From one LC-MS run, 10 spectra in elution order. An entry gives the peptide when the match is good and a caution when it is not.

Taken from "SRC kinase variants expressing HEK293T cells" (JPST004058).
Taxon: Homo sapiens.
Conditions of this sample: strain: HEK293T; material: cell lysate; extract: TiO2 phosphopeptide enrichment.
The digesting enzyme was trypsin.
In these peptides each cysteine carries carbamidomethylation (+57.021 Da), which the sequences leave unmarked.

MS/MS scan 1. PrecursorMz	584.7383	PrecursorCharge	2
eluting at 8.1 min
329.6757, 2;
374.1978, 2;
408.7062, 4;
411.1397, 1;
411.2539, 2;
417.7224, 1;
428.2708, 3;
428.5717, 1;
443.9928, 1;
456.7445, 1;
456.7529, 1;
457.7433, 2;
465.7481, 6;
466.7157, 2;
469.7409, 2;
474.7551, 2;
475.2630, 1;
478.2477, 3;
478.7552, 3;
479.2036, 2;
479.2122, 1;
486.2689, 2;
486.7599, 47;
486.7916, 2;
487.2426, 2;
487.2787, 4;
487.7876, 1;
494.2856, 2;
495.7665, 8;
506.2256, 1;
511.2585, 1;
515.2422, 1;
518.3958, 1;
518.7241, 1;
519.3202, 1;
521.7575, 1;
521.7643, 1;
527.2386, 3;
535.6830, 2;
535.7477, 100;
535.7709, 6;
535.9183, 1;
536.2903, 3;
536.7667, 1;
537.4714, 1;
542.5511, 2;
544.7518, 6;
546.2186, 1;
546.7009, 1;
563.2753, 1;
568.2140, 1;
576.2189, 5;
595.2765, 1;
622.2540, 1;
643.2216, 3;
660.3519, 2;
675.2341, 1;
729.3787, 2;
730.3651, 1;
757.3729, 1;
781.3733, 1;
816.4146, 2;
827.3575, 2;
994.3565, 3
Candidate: S[+79.9663]RSYS[+79.9663]PRR (confidence 0.70); else SRS[+79.9663]YS[+79.9663]PRR (confidence 0.15); else SRSY[+79.9663]S[+79.9663]PRR (confidence 0.05)
Fragment matches under the best match: 374.20 is y6-H3PO4^2 | 411.14 is b3 | 411.25 is y3-NH3 | 428.27 is y3 | 535.75 is prec-H3PO4^2 | 576.22 is prec-NH3^2 | 595.28 is y4 | 643.22 is b5-H3PO4 | 660.35 is y5-H3PO4 | 827.36 is y6-H2O | 994.36 is b7

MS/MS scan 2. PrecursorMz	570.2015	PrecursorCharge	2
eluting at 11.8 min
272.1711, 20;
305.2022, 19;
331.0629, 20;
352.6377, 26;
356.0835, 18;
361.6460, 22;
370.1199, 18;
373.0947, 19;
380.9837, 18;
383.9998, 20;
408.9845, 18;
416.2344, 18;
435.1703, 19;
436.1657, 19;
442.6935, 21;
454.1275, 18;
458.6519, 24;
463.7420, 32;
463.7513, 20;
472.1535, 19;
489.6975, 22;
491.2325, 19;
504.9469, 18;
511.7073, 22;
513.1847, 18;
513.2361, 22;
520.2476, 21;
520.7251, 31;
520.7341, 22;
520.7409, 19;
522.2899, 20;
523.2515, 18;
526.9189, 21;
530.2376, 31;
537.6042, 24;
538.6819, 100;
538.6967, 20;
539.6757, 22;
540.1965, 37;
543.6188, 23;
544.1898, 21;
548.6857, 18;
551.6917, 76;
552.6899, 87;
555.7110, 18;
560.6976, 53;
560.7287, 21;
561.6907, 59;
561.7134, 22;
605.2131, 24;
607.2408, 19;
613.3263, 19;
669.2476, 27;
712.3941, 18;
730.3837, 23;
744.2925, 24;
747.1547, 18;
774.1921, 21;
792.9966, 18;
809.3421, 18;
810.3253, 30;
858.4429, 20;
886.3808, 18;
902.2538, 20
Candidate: SY[+79.9663]GCVECGK (confidence 0.45); else S[+79.9663]YGCVECGK (confidence 0.15)
Fragment matches under the best match: 331.06 is b2 | 561.69 is prec-NH3^2 | 809.34 is y7

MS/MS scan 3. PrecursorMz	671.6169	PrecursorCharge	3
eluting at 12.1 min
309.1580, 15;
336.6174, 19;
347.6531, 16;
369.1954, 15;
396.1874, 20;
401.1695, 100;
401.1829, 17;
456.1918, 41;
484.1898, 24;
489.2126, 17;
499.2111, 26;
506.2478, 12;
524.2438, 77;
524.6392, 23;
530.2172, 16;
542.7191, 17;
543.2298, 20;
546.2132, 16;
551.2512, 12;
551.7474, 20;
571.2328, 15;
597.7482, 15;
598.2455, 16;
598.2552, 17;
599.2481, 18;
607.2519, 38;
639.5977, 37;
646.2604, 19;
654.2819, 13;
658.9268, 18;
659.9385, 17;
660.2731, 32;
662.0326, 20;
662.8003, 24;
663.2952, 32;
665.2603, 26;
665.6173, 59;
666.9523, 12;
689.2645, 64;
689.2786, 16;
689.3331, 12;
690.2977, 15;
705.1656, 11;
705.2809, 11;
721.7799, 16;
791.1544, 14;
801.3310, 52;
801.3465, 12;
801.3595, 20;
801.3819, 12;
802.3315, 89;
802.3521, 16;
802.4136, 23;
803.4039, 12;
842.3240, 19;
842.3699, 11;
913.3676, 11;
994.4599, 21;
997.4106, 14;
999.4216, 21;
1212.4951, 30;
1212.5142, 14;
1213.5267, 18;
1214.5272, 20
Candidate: ERECNPPNSQPASY[+79.9663]QR (confidence 0.90)
Chemical formula: C78H122N27O32PS; Calculated mass: 2011.8208 Da; Protein: Peptidyl-prolyl cis-trans isomerase G (PPIG, Q13427); Species: Homo sapiens; Residues the ladder does not order: E1-N5, P6-N8, P11-S13, Y14-R16
Fragment matches: 309.16 is internal-NPP | 336.62 is b5-NH3^2 | 396.19 is internal-PPNS | 401.17 is y6^2 | 456.19 is y7-H2O^2 | 499.21 is b8^2 | 524.24 is internal-PPNSQ | 542.72 is b9^2 | 546.21 is y3 | 597.75 is b10-H2O^2 | 598.25 is b10-NH3^2 | 598.26 is b10-H2O^2 isotope | 654.28 is y11-NH3^2 | 662.80 is y11^2 | 665.62 is prec-H2O^3 | 689.26 is b5 | 801.33 is y6 | 997.41 is b8 | 1212.51 is b10 | 1213.53 is b10 isotope | 1214.53 is b10 2nd isotope

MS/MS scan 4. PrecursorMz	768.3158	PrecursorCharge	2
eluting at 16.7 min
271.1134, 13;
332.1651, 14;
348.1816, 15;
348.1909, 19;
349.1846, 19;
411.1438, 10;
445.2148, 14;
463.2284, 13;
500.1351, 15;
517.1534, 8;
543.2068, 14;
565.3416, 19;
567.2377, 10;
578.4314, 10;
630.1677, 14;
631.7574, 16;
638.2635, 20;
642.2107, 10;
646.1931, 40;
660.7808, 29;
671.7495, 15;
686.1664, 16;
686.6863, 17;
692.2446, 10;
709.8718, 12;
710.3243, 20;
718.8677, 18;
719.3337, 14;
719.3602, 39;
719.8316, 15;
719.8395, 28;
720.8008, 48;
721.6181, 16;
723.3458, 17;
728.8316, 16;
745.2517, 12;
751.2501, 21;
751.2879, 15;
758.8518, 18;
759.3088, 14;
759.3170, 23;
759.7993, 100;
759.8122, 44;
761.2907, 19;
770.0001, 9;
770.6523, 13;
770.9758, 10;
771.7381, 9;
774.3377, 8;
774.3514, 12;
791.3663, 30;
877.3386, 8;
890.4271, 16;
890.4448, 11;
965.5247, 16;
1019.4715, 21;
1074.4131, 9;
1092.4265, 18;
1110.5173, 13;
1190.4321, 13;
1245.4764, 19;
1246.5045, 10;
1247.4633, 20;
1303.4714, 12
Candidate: CLY[+79.9663]EVGRDDNSK (confidence 0.90)
Chemical formula: C59H95N18O26PS; Calculated mass: 1534.6123 Da; Protein: ATPase family AAA domain-containing protein 5 (ATAD5, Q96QE3); Species: Homo sapiens; Residues the ladder does not order: C1-L2, G6-D9, N10-K12
Fragment matches: 348.19 is y3 | 517.15 is b3 | 631.76 is y10^2 | 646.19 is b4 | 719.33 is prec-H3PO4^2 | 719.83 is prec-H3PO4^2 isotope | 745.25 is b5 | 759.31 is prec-H2O^2 | 759.80 is prec-NH3^2 | 774.34 is y7-NH3 | 791.37 is y7 | 890.43 is y8 | 1019.47 is y9 | 1245.48 is y10-NH3

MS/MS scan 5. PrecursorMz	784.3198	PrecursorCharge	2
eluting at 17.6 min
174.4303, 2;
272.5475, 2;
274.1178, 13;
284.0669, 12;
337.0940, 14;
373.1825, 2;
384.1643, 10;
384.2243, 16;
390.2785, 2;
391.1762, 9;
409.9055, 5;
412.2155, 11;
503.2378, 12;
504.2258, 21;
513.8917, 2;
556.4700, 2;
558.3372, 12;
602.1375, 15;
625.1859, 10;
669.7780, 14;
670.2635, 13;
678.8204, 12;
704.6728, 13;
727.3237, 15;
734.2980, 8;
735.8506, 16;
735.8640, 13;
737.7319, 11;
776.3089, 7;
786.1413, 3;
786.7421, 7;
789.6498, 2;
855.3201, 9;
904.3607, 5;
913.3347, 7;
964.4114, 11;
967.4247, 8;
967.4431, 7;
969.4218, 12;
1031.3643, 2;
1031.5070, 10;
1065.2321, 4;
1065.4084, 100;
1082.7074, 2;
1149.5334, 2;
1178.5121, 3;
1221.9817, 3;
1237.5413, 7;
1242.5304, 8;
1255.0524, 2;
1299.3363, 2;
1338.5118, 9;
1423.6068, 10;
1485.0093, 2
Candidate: TQCIPY[+79.9663]S[+79.9663]PKGEK (confidence 0.90)
Chemical formula: C61H100N16O26P2S; Calculated mass: 1566.6191 Da; Protein: TATA box-binding protein-associated factor RNA polymerase I subunit D (TAF1D, Q9H5J8); Species: Homo sapiens; Residues the ladder does not order: T1-Q2, P5-K12
Fragment matches: 503.24 is b4 | 967.42 is y8-H3PO4 | 1065.41 is y8 | 1178.51 is y9 | 1338.51 is y10

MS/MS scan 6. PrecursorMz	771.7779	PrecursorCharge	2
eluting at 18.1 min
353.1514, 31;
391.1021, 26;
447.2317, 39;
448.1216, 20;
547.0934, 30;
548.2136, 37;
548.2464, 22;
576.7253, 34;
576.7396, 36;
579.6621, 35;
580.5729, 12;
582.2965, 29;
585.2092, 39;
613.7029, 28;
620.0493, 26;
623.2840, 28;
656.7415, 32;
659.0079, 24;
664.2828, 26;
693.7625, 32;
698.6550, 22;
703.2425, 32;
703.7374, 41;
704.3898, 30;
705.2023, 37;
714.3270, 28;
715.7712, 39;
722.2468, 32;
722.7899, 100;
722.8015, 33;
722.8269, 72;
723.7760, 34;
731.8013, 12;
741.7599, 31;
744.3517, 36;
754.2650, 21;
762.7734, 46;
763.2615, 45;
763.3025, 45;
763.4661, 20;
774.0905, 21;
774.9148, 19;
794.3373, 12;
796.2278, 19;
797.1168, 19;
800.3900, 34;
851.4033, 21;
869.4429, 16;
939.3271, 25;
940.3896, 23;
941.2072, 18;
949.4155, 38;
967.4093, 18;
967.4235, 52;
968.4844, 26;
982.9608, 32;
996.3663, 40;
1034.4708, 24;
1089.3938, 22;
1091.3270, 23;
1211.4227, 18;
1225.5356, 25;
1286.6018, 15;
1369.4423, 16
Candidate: FY[+79.9663]GRDY[+79.9663]EYNR (confidence 0.90)
Chemical formula: C63H85N17O25P2; Calculated mass: 1541.5378 Da; Protein: Heterogeneous nuclear ribonucleoprotein U-like protein 2 (HNRNPUL2, Q1KMD3); Species: Homo sapiens; Residues the ladder does not order: F1-Y2, D5-E7, Y8-R10
Fragment matches: 391.10 is b2 | 448.12 is b3 | 548.21 is y7^2 | 576.73 is y8^2 | 722.79 is prec-H3PO4^2 | 762.77 is prec-H2O^2 | 763.26 is prec-NH3^2 | 939.33 is y6 | 1091.33 is b7

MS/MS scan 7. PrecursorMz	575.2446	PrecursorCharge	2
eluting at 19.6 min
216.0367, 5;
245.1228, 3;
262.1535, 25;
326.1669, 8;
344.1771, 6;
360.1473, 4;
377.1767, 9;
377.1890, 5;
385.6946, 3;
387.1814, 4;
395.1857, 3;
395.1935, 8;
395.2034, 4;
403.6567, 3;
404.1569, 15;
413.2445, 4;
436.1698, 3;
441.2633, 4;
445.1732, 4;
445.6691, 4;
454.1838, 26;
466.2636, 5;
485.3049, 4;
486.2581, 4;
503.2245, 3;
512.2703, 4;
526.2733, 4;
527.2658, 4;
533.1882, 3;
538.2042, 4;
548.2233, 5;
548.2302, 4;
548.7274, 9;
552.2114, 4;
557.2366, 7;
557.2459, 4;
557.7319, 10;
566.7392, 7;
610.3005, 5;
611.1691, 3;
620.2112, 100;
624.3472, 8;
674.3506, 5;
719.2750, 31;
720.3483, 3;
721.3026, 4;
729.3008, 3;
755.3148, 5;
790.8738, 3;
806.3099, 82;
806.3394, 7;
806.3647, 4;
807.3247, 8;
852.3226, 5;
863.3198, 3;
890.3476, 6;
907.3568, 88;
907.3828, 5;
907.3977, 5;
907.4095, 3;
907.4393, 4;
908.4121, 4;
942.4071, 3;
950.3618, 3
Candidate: ELTSVY[+79.9663]DSR (confidence 0.99)
Chemical formula: C45H73N12O21P; Calculated mass: 1148.4751 Da; Protein: Sentrin-specific protease 1 (SENP1, Q9P0U3); Species: Homo sapiens; Residues the ladder does not order: E1-L2, S8-R9
Fragment matches: 245.12 is y2-NH3 | 262.15 is y2 | 326.17 is b3-H2O | 344.18 is b3 | 360.15 is y5^2 | 377.18 is y3 | 403.66 is y6^2 | 445.17 is y7-H2O^2 | 445.67 is y7-NH3^2 | 454.18 is y7^2 | 512.27 is b5-H2O | 566.74 is prec-NH3^2 | 620.21 is y4 | 719.28 is y5 | 755.31 is b6-H2O | 806.31 is y6 | 907.36 is y7

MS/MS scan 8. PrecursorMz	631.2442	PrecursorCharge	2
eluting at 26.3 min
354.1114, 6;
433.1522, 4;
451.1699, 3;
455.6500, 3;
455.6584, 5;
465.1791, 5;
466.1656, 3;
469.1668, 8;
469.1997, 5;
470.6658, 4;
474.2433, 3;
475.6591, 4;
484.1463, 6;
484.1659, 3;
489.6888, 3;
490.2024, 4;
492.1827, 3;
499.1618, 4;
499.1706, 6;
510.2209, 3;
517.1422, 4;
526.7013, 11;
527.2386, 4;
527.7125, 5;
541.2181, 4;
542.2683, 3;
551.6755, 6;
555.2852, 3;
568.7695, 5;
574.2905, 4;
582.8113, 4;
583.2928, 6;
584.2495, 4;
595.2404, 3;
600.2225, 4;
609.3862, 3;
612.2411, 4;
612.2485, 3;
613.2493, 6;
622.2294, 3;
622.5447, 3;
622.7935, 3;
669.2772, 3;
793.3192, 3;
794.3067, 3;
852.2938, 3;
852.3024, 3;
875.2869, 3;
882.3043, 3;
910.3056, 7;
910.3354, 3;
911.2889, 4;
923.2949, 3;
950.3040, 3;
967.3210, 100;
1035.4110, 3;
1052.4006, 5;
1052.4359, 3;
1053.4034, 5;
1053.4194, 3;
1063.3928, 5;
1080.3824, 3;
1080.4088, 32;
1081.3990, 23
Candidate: DSHEPTY[+79.9663]GIY (confidence 0.85)
Chemical formula: C53H73N12O22P; Calculated mass: 1260.4700 Da; Protein: Large ribosomal subunit protein mL38 (MRPL38, Q96DV4); Species: Homo sapiens; Residues the ladder does not order: D1-E4, P5-Y7
Fragment matches: 455.65 is b7^2 | 469.17 is b4 | 484.17 is b8^2 | 499.16 is internal-PTY[+79.9663]G | 612.24 is internal-PTY[+79.9663]GI | 622.23 is prec-H2O^2 | 793.32 is y6 | 882.30 is a7 | 910.31 is b7 | 967.32 is b8 | 1080.41 is b9

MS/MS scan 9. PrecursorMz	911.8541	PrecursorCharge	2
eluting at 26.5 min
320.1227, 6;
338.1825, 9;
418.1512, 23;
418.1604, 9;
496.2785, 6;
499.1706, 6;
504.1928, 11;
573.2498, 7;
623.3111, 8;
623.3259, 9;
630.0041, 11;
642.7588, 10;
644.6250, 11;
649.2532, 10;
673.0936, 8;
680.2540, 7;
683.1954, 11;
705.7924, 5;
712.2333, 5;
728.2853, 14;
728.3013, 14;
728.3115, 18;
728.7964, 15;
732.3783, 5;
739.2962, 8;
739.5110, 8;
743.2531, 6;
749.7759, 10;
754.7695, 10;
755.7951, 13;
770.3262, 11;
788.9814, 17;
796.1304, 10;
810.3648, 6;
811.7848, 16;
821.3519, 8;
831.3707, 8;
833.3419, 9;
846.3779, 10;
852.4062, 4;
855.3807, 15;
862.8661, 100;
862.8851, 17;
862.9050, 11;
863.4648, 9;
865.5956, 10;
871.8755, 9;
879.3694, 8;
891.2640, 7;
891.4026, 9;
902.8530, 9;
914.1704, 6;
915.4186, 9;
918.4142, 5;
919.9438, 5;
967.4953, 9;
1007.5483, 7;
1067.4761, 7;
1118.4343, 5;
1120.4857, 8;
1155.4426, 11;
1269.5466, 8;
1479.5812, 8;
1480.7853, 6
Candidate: IHSDCAANQQVT[+79.9663]Y[+79.9663]R (confidence 0.55)
Fragment matches: 338.18 is b3 | 418.15 is y2 | 728.31 is y5-H3PO4 | 743.25 is y11^2 | 862.87 is prec-H3PO4^2 | 902.85 is prec-H2O^2

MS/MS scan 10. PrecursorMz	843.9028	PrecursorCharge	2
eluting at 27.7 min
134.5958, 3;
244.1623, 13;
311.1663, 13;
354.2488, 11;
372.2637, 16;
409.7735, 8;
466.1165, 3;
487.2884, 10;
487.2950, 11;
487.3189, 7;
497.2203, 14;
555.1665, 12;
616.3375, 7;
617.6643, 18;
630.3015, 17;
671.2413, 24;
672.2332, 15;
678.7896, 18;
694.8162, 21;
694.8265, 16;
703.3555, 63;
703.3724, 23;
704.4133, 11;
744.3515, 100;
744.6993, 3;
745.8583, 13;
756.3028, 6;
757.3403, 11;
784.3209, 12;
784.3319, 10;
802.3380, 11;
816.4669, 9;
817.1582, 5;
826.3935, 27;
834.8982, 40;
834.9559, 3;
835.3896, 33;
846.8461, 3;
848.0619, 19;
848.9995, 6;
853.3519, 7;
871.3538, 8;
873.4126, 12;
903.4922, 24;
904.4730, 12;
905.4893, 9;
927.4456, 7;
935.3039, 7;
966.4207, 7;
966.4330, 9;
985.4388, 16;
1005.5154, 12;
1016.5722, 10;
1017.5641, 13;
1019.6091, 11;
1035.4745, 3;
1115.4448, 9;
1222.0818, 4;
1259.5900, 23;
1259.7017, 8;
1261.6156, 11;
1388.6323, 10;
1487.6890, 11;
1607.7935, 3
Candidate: AQVEY[+79.9663]LSISEDPKK (confidence 0.99)
Chemical formula: C71H116N17O28P; Calculated mass: 1685.7913 Da; Protein: Protein MMS22-like (MMS22L, Q6ZRQ5); Species: Homo sapiens; Residues the ladder does not order: A1-Q2, P12-K14
Fragment matches: 354.25 is y3-H2O | 372.26 is y3 | 487.29 is y4 | 616.34 is y5 | 630.30 is y10^2 | 671.24 is b5 | 694.82 is y11^2 | 703.36 is y6 | 744.35 is y12^2 | 784.33 is b6 | 834.90 is prec-H2O^2 | 835.39 is prec-NH3^2 | 853.35 is b7-H2O | 871.35 is b7 | 903.49 is y8 | 966.43 is b8-H2O | 1016.57 is y9 | 1259.59 is y10 | 1388.63 is y11 | 1487.69 is y12